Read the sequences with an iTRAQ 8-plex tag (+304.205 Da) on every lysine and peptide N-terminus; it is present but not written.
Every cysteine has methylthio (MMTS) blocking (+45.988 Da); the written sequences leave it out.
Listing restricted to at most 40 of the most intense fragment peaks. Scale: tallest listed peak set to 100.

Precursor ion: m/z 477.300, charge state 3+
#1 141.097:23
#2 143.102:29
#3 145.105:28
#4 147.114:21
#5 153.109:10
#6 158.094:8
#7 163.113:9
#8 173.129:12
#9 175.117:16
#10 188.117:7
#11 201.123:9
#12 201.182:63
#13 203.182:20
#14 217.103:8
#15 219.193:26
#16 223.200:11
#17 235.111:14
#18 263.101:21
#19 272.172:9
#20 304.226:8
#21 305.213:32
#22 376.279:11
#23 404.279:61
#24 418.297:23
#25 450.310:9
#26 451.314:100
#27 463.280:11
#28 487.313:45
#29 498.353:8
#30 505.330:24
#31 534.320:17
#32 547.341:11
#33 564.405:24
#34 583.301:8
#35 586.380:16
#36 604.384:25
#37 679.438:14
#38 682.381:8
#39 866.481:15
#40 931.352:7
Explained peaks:
- y1, 451.314
- b1, 404.279
- b2-H2O, 487.313
- tag ion, 305.213
- b2, 505.330
- y2, 564.405
- b3-H2O, 586.380
- b5, 866.481
- y3, 679.438
- a1, 376.279
- y5 2+, 463.280
Likeliest peptide: VTVFDLK, 98%
Chemical formula: C53[13C]14H112N14[15N]2O17; Calculated monoisotopic mass: 1428.8802 Da; Protein match: Periodic tryptophan protein 2 homolog (PWP2, Q15269); Taxon: Homo sapiens; Precursor neutral mass: 1428.878 Da

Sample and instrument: Source organism: Homo sapiens. The sample: strain: Calu-3; material: cells. The enzyme used for digestion was trypsin. The data come from TripleTOF 5600.